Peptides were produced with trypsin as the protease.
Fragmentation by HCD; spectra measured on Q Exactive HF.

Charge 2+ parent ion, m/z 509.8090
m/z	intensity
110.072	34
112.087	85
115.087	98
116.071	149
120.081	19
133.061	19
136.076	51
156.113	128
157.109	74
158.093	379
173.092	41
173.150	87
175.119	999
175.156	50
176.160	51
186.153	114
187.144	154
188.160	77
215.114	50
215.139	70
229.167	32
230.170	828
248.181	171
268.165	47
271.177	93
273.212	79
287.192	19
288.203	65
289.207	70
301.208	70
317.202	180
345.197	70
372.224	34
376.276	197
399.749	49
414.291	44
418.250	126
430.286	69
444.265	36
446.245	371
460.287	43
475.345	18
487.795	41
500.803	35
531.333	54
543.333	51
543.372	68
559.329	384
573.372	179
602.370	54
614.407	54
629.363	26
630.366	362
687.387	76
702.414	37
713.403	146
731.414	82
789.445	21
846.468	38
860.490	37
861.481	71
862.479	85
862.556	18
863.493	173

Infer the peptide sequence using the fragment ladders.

The precursor appears at m/z 509.8090 with charge 2+; its neutral mass is 1017.603 Da.

y ladder as read from the C-terminus, with water plus a proton (19.018) as the base:
y1 175.119: +156.101 = R
y2 288.203: +113.084 = L/I
y4 460.287: +172.084 = tentatively A + T, order unknown
y5 573.372: +113.085 = L/I
y6 702.414: +129.042 = E
Between the last y ion and the whole peptide (MH+): 316.20 = S with the terminal +229.16

The b series goes from the N-terminus, and its starting value is a proton (1.007):
b1 317.202: +316.195 = S with the terminal +229.16
b2 446.245: +129.043 = E
b3 559.329: +113.084 = L/I
b4 630.366: +71.037 = A
b5 731.414: +101.048 = T
From the last b ion to the whole peptide (MH+, less water): 269.19 = tentatively L/I + R, order unknown

Sequence matched: [TMT6plex]-SELATLR (theoretical mass 1017.602 Da). The mass differences alone cannot distinguish L from I.

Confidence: confident
Ion assignments: 112.087 imm. R-17, 157.109 y1-18, 158.093 y1-17, 173.092 int. AT, 175.119 y1, 187.144 int. TL-28, 215.139 int. TL, 230.170 cleaved tag, 271.177 y2-17, 287.192 y5^2, 288.203 y2, 289.207 a1, 317.202 b1, 372.224 y3-17, 418.250 a2, 446.245 b2, 460.287 y4, 500.803 parent-18^2, 531.333 a3, 559.329 b3, 573.372 y5, 602.370 a4, 630.366 b4, 702.414 y6, 713.403 b5-18, 731.414 b5